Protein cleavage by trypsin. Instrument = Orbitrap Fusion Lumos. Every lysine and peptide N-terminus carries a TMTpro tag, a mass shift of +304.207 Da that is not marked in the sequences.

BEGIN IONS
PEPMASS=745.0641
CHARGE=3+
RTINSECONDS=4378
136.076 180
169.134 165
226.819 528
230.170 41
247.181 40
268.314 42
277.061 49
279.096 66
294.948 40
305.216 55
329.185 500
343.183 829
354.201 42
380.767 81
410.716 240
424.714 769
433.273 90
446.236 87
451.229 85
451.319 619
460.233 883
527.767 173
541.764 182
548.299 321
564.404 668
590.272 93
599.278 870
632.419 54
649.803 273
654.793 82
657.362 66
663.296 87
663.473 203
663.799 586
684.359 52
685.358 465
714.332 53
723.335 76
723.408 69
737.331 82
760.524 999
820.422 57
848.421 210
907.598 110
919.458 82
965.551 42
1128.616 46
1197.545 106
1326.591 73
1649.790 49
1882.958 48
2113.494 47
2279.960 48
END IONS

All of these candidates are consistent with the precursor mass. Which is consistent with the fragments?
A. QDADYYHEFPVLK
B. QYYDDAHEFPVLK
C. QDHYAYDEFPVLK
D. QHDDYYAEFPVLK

C, that is, QDHYAYDEFPVLK. Compare the matched b and y ions: 13 for A, 12 for B, 20 for C and 14 for D.

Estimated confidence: 99%
Labelled peaks: 136.076 -> imm. Y | 279.096 -> int YD | 305.216 -> whole tag | 343.183 -> b3++ | 380.767 -> y4++ | 424.714 -> b4++ | 433.273 -> b1 | 451.229 -> b5-H2O++ | 451.319 -> y1 | 460.233 -> b5++ | 541.764 -> b6++ | 548.299 -> b2 | 564.404 -> y2 | 590.272 -> b7-H2O++ | 599.278 -> b7++ | 654.793 -> b8-H2O++ | 657.362 -> a3 | 663.473 -> y3 | 663.799 -> b8++ | 685.358 -> b3 | 737.331 -> b9++ | 760.524 -> y4 | 820.422 -> a4 | 848.421 -> b4 | 907.598 -> y5 | 919.458 -> b5 | 1197.545 -> b7 | 1326.591 -> b8